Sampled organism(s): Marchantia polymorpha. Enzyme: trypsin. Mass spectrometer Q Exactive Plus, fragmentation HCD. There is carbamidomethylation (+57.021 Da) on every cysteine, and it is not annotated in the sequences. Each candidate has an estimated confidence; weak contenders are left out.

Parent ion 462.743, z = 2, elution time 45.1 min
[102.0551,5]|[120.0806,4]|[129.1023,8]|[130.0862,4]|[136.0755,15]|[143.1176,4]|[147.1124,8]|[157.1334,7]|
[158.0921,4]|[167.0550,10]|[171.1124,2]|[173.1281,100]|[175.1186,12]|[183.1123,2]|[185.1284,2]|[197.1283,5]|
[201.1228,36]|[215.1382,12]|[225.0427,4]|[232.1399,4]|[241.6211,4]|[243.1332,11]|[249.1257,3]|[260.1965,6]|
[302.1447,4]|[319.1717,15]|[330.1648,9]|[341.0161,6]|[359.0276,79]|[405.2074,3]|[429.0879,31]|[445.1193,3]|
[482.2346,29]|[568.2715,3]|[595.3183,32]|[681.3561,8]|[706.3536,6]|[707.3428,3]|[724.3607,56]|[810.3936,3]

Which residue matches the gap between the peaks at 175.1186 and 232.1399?
The spacing comes out at 57.0213. That corresponds to glycine (G), residue mass 57.0215.

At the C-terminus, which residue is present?
It is arginine (R).

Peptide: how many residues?
8 residues long.

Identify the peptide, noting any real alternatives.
{"SLELYSGR": "99%"}

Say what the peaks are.
173.1281 (a2), 724.3607 (y6), 201.1228 (b2), 595.3183 (y5), 482.2346 (y4), 136.0755 (immonium Y), 319.1717 (y3), 215.1382 (LE-CO internal), 175.1186 (y1), 243.1332 (LE internal), 330.1648 (b3), 706.3536 (y6-H2O), 102.0551 (immonium E), 158.0921 (y1-NH3), 241.6211 (y4++), 232.1399 (y2), 302.1447 (y3-NH3), 183.1123 (b2-H2O)

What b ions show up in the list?
b2 and b3.

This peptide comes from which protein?
6-phosphogluconate dehydrogenase NADP-binding domain-containing protein (AXG93_777s1120, A0A176VNX2), residues 296 to 303.

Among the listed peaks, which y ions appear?
y1, y2, y3, y4, y5 and y6.